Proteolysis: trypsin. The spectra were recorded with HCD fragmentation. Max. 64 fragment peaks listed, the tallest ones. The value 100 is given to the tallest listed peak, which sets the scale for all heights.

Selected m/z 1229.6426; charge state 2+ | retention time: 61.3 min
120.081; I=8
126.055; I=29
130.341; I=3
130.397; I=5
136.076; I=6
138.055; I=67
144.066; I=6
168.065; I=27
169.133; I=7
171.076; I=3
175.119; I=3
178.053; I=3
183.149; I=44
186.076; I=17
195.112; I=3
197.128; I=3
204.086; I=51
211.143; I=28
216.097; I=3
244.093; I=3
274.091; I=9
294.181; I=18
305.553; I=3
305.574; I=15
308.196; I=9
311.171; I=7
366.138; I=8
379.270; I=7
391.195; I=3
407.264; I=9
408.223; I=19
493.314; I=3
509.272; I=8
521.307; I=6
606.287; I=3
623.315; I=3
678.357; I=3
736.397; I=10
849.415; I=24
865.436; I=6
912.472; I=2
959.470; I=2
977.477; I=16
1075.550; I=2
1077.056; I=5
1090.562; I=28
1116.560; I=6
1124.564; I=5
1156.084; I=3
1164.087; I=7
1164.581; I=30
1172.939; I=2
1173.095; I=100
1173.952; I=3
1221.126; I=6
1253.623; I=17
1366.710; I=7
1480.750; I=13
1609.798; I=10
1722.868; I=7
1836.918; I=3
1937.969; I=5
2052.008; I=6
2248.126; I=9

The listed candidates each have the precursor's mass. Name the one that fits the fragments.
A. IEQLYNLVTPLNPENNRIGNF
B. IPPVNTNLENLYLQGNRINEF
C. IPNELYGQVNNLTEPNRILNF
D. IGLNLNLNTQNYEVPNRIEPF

Selected: B, IPPVNTNLENLYLQGNRINEF. Matching b and y ions: 1 for A, 20 for B, 4 for C and 1 for D.

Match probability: 99%
Annotated peaks:
mz,ion
120.08,F immonium
136.08,Y immonium
169.13,internal PV-CO
183.15,a2
195.11,internal PP
197.13,internal PV
211.14,b2
216.10,internal NT
244.09,internal EN
294.18,internal PPV
308.20,b3
311.17,internal PVN
379.27,a4
391.20,internal NLY
407.26,b4
408.22,internal PPVN
493.31,a5
509.27,internal PPVNT
521.31,b5
623.32,internal PPVNTN
678.36,y5
736.40,b7
849.42,y7
959.47,y8-H2O
977.48,y8
1090.56,y9
1124.56,y19++
1164.09,y20-H2O++
1164.58,y20-NH3++
1173.10,y20++
1221.13,precursor-NH3++
1253.62,y10
1366.71,y11
1480.75,y12
1609.80,y13
1722.87,y14
1836.92,y15
1937.97,y16
2052.01,y17
2248.13,y19